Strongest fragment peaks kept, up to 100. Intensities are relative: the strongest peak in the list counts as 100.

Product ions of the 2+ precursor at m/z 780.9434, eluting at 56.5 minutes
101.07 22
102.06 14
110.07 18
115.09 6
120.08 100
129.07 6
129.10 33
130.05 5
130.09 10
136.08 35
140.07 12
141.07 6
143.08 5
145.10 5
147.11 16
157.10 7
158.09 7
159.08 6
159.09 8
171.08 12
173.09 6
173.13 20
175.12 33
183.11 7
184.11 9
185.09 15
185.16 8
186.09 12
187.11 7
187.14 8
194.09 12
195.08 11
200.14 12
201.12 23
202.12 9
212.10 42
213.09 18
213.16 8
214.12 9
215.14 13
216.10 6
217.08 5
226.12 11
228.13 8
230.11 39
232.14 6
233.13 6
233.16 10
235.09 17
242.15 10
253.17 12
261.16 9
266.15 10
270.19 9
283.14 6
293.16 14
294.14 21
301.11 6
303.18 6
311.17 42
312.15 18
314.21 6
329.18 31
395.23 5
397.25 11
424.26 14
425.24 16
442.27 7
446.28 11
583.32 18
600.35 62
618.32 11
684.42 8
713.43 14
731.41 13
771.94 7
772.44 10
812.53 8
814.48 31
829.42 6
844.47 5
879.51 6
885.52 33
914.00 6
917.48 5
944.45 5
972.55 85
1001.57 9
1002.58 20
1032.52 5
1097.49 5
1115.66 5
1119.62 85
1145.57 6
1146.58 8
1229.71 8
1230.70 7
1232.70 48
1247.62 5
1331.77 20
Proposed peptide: QTVLFSATLPQSIR
Confidence: confident
Alternatives: none close
Modifications: none | Calculated mass: 1559.8671 Da | Mass error: +3.3 ppm | Share of listed intensity explained: 63% | Bonds covered: 9 of 13 | Observed mass: 1559.872 Da | Order taken from the database: Q1-T2, P10-I13
Fragment assignments: 101.07 -> a(1); 120.08 -> Imm-F; 141.07 -> internal SA-H2O; 145.10 -> internal AT-CO; 158.09 -> y(1)-NH3; 159.08 -> internal SA; 173.09 -> internal AT; 173.13 -> internal TV-CO; 175.12 -> y(1); 183.11 -> internal TV-H2O; 185.16 -> internal VL-CO; 187.14 -> internal TL-CO; 201.12 -> internal TV; 202.12 -> a(2); 212.10 -> b(2)-H2O; 213.09 -> b(2)-NH3; 213.16 -> internal VL; 215.14 -> internal TL; 216.10 -> internal QS; 226.12 -> internal PQ; 230.11 -> b(2); 233.16 -> internal LF-CO; 261.16 -> internal LF; 270.19 -> y(2)-H2O; 311.17 -> b(3)-H2O; 312.15 -> b(3)-NH3; 314.21 -> internal TVL; 329.18 -> b(3); 424.26 -> b(4)-H2O; 425.24 -> b(4)-NH3; 442.27 -> b(4); 583.32 -> y(5)-NH3; 600.35 -> y(5); 713.43 -> y(6); 771.94 -> p-H2O^2; 772.44 -> p-H2O^2 M+1; 814.48 -> y(7); 885.52 -> y(8); 972.55 -> y(9); 1119.62 -> y(10); 1232.70 -> y(11); 1331.77 -> y(12)

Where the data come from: Protein digestion was performed with trypsin. Instrument: Q Exactive HF (fragmentation by HCD).